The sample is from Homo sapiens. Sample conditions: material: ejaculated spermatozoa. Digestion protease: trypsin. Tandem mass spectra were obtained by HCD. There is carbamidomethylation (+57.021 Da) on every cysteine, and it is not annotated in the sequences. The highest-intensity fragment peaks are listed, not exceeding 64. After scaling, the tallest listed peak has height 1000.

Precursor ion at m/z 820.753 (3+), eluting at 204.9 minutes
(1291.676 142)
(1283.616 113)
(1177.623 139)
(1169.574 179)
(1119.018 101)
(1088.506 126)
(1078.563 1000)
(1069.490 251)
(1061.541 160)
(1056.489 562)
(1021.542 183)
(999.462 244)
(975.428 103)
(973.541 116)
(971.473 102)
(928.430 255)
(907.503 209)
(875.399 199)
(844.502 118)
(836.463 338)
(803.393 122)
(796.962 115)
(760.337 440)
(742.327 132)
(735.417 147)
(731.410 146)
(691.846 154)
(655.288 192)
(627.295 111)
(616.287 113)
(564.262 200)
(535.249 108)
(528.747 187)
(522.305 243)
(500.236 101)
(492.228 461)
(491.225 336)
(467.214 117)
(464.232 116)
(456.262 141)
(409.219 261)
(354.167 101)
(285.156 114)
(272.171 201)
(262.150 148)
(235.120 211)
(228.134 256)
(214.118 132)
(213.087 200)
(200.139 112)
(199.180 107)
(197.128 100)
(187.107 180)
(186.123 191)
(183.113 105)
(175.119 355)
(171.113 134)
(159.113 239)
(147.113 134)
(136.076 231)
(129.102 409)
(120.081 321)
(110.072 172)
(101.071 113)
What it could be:
* RDAICGSPAAGLNVGNATNVIFSR, 99%
Mods: only the fixed ones
Cleavages seen: 16 of 23
Observed mass: 2459.237 Da
Peak assignments: {"120.081": "imm(F)", "171.113": "GL internal", "175.119": "y1", "186.123": "NV-CO internal", "200.139": "LN-CO internal", "214.118": "NV internal", "228.134": "LN internal", "262.150": "y2", "285.156": "GLN internal", "409.219": "y3", "500.236": "b10 2+", "522.305": "y4", "528.747": "b11 2+", "616.287": "b5", "691.846": "b14 2+", "735.417": "y6", "742.327": "b7-H2O", "760.337": "b7", "836.463": "y7", "907.503": "y8", "928.430": "b9", "971.473": "a10", "999.462": "b10", "1021.542": "y9", "1056.489": "b11", "1061.541": "y10-NH3", "1078.563": "y10", "1169.574": "b12", "1177.623": "y11", "1283.616": "b13", "1291.676": "y12"}